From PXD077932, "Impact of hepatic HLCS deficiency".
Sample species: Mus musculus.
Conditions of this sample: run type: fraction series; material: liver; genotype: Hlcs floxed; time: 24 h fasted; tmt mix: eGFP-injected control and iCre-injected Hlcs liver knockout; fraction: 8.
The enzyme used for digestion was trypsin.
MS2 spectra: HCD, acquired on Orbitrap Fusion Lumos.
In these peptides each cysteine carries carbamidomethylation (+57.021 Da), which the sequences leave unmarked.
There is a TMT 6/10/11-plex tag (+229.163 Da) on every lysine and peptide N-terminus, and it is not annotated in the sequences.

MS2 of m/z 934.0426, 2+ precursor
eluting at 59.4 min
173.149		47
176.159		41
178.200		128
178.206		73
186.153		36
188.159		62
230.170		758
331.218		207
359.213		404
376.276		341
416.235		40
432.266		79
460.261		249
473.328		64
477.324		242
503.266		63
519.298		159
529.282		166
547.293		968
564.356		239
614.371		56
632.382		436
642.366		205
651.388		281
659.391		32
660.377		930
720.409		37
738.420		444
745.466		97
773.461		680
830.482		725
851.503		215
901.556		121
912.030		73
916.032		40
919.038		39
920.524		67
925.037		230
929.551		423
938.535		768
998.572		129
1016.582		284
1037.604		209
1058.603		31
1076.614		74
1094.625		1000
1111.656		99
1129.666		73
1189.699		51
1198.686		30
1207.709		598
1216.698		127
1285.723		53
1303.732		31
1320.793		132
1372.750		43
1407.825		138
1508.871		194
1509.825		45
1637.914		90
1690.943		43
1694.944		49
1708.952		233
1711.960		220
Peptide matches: {"ETSIIGVSLSSSTK": "secure, 99%"}
Molecular formula: C75[13C]8H145N17[15N]2O28; Theoretical neutral mass: 1866.0716 Da; Precursor error: -0.5 ppm; Cleavages seen: 13 of 13; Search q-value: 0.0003; From protein: Quinone oxidoreductase (Cryz, P47199); Precursor neutral mass: 1866.071 Da; Stretches of unproven order: none
Fragment ions: y1 +K 376.276, y2 +T 477.324, y3 +S 564.356, y4 +S 651.388, y5 +S 738.420, y6 +L 851.503, y7 +S 938.535, y8 +V 1037.604, y9 +G 1094.625, y10 +I 1207.709, y11 +I 1320.793, y12 +S 1407.825, y13 +T 1508.871, b1 +E 359.213, b2 +T 460.261, b3 +S 547.293, b4 +I 660.377, b5 +I 773.461, b6 +G 830.482, b7 +V 929.551, b8 +S 1016.582, b9 +L 1129.666, b10 +S 1216.698, b11 +S 1303.732, y5-H2O 720.409, y7-H2O 920.524, y9-H2O 1076.614, y10-H2O 1189.699, b3-H2O 529.282, b4-H2O 642.366, b8-H2O 998.572, b9-H2O 1111.656, b10-H2O 1198.686, b11-H2O 1285.723, b12-H2O 1372.750, a1 331.218, a2 432.266, a4 632.382, a5 745.466, a7 901.556, precursor-H2O²⁺ 925.037, cleaved tag 230.170